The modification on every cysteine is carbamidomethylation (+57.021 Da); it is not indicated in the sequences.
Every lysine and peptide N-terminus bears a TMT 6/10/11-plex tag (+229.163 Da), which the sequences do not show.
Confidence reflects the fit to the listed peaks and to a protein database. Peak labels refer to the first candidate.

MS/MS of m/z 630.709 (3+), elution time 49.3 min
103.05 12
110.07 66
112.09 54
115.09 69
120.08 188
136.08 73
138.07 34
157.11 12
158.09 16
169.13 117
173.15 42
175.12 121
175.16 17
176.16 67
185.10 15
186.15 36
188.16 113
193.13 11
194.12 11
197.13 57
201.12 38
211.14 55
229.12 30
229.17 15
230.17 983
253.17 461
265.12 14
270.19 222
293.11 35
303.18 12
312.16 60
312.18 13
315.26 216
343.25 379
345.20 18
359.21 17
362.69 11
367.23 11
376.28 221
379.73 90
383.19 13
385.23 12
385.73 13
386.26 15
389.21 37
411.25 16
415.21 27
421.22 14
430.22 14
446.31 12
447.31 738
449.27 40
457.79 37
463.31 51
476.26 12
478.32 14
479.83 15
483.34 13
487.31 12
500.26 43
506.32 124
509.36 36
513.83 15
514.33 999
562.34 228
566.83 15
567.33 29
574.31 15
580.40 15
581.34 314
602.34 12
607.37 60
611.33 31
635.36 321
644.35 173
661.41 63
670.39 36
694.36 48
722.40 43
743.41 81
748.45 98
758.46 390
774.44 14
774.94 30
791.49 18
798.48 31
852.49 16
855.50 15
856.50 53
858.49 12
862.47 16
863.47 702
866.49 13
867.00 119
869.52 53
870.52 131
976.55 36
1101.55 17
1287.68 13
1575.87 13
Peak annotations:
m/z 376.28: y1 +K
m/z 447.31: y2 +A
m/z 562.34: y3 +D
m/z 661.41: y4 +V
m/z 758.46: y5 +P
m/z 379.73: y5++
m/z 457.79: y6++ +R
m/z 514.33: y7++ +L
m/z 774.44: y11++
m/z 343.25: b1 +I
m/z 506.32: b2 +Y
m/z 635.36: b3 +E
m/z 748.45: b4 +L
m/z 863.47: b5 +D
m/z 976.55: b6 +L
m/z 566.83: b7++ +R
m/z 722.40: b10++ +PVD
m/z 449.27: y6-NH3++
m/z 315.26: a1
m/z 478.32: a2
m/z 607.37: a3
m/z 169.13: internal PV-CO
m/z 197.13: internal PV
m/z 201.12: internal LD-CO
m/z 229.12: internal LD
m/z 265.12: internal YE-CO
m/z 270.19: internal LR
m/z 293.11: internal YE
m/z 312.16: internal PVD
m/z 383.19: internal PVDA
m/z 112.09: Imm-R-NH3
m/z 136.08: Imm-Y
m/z 230.17: whole tag
Ranked matches: {"IYELDLRPVDAK": "99%"}
Molecular formula: C81[13C]8H146N18[15N]2O24
Calculated monoisotopic mass: 1889.1028 Da
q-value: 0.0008
Source protein: Rho GTPase-activating protein 5 (Arhgap5, P97393)
Position in protein: 629-640
Taxon: Mus musculus
Stretches of unproven order: none

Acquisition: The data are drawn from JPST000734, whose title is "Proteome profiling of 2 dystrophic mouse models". Biological source: Mus musculus. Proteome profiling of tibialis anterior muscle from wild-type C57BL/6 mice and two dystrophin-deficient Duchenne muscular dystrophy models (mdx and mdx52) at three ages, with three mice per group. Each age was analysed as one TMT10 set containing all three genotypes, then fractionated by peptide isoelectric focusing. The sample: strain: C57BL/6 background; material: tibialis anterior muscle; health: mixed: healthy and Duchenne muscular dystrophy models; time: 16 weeks of age; multiplexed genotypes: wild type, mdx, mdx52 (3 mice each); fraction: IEF fraction 50. Proteins were digested with trypsin. Tandem mass spectra were obtained on Q Exactive by means of HCD fragmentation.